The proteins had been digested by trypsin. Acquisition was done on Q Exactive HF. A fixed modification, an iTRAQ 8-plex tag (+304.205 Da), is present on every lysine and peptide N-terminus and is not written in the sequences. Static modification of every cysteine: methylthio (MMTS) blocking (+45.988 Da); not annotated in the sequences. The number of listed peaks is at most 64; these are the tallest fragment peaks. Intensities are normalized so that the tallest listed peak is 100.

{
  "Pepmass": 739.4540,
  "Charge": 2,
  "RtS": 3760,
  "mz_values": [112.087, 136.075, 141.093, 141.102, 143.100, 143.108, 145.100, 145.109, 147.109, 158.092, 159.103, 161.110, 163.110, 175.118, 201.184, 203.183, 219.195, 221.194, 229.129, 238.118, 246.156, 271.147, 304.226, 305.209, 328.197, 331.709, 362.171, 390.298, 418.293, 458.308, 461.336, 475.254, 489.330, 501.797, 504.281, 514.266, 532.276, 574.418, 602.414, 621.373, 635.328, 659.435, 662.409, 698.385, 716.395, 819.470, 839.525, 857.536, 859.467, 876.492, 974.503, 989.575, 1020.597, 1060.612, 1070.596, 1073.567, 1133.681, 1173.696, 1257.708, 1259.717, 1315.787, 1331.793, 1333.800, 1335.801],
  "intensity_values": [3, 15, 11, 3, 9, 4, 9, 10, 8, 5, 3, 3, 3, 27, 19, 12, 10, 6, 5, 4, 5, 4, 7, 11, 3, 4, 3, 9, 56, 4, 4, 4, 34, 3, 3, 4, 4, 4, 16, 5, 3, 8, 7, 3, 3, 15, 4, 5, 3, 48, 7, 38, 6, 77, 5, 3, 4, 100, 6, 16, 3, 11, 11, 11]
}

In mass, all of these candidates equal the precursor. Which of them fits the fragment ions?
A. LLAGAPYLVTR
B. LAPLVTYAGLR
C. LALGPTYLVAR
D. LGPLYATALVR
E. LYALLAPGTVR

C, sequence LALGPTYLVAR.

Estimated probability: 99%
Fragment matches: 112.087: immonium R-NH3; 136.075: immonium Y; 158.092: y1-NH3; 175.118: y1; 229.129: y2-NH3; 246.156: y2; 305.209: whole tag; 328.197: y3-NH3; 362.171: internal PTY; 390.298: a1; 418.293: b1; 458.308: y4; 461.336: a2; 475.254: internal PTYL; 489.330: b2; 574.418: a3; 602.414: b3; 621.373: y5; 659.435: b4; 819.470: y7; 839.525: b6-H2O; 857.536: b6; 859.467: y8-NH3; 876.492: y8; 989.575: y9; 1020.597: b7; 1060.612: y10; 1133.681: b8